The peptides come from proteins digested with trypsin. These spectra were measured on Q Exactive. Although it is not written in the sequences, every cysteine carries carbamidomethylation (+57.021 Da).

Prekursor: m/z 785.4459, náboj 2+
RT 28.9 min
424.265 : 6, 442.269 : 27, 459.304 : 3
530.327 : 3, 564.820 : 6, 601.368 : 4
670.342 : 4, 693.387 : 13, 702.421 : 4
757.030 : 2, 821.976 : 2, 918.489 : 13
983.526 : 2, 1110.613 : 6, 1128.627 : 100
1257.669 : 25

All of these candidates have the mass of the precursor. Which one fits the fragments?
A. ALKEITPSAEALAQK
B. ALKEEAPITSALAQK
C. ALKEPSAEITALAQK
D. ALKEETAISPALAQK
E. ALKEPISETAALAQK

(E)
Looking at matched b and y ions, we get 6 for A, 6 for B, 6 for C, 6 for D and 9 for E.

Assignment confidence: high, 99%
Peak annotations:
y5 530.327
y6 601.368
y7 702.421
y9 918.489
y11 1128.627
y11++ 564.820
y12 1257.669
y13++ 693.387
b4 442.269
y11-H2O 1110.613